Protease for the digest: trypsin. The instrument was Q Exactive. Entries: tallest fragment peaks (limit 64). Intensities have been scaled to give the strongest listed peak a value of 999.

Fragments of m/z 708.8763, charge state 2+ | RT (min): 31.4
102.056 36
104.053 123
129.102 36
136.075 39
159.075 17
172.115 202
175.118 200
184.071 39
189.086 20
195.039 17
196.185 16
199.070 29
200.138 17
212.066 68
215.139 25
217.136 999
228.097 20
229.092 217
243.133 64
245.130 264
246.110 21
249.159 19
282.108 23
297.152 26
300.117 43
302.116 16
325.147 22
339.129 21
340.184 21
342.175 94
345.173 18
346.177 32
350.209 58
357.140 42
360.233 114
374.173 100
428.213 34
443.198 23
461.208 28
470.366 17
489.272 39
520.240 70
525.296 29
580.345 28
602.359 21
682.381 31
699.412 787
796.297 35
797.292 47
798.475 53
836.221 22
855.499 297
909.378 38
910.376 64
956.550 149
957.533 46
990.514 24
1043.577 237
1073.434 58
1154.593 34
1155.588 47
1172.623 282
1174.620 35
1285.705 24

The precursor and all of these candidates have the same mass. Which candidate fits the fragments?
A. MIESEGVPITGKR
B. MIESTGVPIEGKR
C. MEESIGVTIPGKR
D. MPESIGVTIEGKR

Answer: B, MIESTGVPIEGKR. The counts of b and y ions that match are 9 for A, 15 for B, 3 for C and 5 for D.

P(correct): 0.99
Fragment ions: 217.136 (a2) | 699.412 (y6) | 855.499 (y8) | 1172.623 (y11) | 245.130 (b2) | 1043.577 (y10) | 175.118 (y1) | 956.550 (y9) | 104.053 (imm. M) | 360.233 (y3) | 374.173 (b3) | 243.133 (internal IE) | 350.209 (y6++) | 798.475 (y7) | 1155.588 (y11-NH3) | 489.272 (y4) | 102.056 (imm. E) | 346.177 (a3) | 682.381 (y6-NH3) | 461.208 (b4) | 215.139 (internal IE-CO) | 1285.705 (y12) | 443.198 (b4-H2O) | 602.359 (y5) | 340.184 (internal PIE) | 189.086 (internal ST) | 345.173 (internal STGV) | 159.075 (internal TG)